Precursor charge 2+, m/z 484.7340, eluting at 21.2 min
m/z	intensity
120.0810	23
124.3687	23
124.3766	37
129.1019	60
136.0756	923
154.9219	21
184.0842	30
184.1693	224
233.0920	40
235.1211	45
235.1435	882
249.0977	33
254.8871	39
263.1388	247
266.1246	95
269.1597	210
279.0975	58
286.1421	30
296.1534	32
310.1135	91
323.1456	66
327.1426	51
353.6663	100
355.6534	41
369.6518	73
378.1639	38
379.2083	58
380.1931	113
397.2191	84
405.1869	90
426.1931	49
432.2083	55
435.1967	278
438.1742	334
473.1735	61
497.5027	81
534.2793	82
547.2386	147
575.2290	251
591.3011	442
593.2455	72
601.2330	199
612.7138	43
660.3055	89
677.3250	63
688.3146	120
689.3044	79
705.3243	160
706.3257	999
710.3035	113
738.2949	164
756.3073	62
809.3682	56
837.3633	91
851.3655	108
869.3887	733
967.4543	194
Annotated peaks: 706.3257 [y(6)]; 136.0756 [immonium Y]; 235.1435 [a(2)]; 869.3887 [y(7)]; 591.3011 [y(5)]; 438.1742 [internal DGHQ]; 435.1967 [y(7)++]; 263.1388 [b(2)]; 269.1597 [y(2)]; 688.3146 [y(6)-H2O]; 380.1931 [y(3)-NH3]; 353.6663 [y(6)++]; 266.1246 [internal HQ]; 837.3633 [b(7)]; 310.1135 [internal DGH]; 397.2191 [y(3)]; 534.2793 [y(4)]; 689.3044 [y(6)-NH3]; 323.1456 [internal GHQ]; 379.2083 [y(3)-H2O]; 279.0975 [internal YD]; 809.3682 [a(7)]; 426.1931 [y(7)-H2O++]; 378.1639 [b(3)]; 296.1534 [y(5)++]
Matches:
  VYDGHQHI	99%
Theoretical neutral mass: 967.4512 Da; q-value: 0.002; Species: Homo sapiens; Measured neutral mass: 967.453 Da; Residues whose order the peaks leave open: none

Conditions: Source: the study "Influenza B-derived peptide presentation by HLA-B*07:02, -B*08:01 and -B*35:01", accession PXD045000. This one is from Homo sapiens. The sample: strain: C1R.B*35:01; material: B-lymphoblastoid cells; genotype: transfected with HLA-B*35:01; treatment: uninfected; extract: HLA class I peptides immunopurified with W6/32 antibody; fraction: pool 8. No enzymatic digestion preceded the measurement of these peptides. Instrument of acquisition: Q Exactive.